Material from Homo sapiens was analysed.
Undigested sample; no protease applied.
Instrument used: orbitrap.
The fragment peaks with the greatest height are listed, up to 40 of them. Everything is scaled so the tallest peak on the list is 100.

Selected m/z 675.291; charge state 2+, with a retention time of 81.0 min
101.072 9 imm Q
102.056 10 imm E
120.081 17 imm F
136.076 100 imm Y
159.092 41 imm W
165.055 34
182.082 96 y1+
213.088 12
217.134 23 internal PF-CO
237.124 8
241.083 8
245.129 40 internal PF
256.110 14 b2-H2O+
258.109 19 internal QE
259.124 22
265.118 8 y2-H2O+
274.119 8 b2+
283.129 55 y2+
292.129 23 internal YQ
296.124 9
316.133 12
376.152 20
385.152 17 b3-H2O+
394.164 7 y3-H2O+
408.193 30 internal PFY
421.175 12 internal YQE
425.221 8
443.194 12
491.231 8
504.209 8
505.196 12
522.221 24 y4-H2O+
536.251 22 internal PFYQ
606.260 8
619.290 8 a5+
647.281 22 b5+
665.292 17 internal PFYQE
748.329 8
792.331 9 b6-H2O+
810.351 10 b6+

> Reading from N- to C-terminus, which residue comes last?
Y (tyrosine).

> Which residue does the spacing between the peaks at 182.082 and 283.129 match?
The observed gap, 101.047, agrees with the residue mass of threonine (T), 101.048.

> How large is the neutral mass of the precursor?
From (m/z − 1.00728) × 2 we get 1348.567 Da.

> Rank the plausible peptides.
WSEPFYQETY (99%)

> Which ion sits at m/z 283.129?
The ion at m/z 283.129 is y2+, corresponding to the last 2 residues (TY), charge 1+.

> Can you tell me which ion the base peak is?
m/z 136.076, ion imm Y, the immonium ion of tyrosine.

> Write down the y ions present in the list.
y1 and y2.